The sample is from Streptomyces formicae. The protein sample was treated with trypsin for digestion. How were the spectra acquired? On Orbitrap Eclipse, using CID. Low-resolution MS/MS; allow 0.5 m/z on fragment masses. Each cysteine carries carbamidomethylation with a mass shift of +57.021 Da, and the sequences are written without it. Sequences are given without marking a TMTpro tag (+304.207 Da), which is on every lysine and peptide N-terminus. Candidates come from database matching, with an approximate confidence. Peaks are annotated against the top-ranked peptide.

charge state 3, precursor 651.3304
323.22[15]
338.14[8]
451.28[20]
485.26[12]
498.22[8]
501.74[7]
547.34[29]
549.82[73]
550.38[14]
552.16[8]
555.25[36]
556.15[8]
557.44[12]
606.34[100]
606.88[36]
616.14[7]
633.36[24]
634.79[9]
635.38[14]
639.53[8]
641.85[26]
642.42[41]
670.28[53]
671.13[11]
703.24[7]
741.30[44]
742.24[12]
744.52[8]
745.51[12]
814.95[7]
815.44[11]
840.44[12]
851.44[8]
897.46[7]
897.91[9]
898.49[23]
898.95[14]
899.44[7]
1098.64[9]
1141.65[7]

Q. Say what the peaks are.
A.
338.14,y2
498.22,y3
555.25,y4
670.28,y5
741.30,y6
703.24,y12++
547.34,b2
840.44,b5
485.26,b6++
1098.64,b7
549.82,b7++
641.85,b9++
606.34,y10++ or b8++
556.15,y4 13C
671.13,y5 13C
742.24,y6 13C

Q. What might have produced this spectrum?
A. ELPPVEELADGCYR
Confidence: 0.99

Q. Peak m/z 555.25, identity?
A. The peak at m/z 555.25 comes from y4, that is, the last 4 residues (GCYR), charge 1+.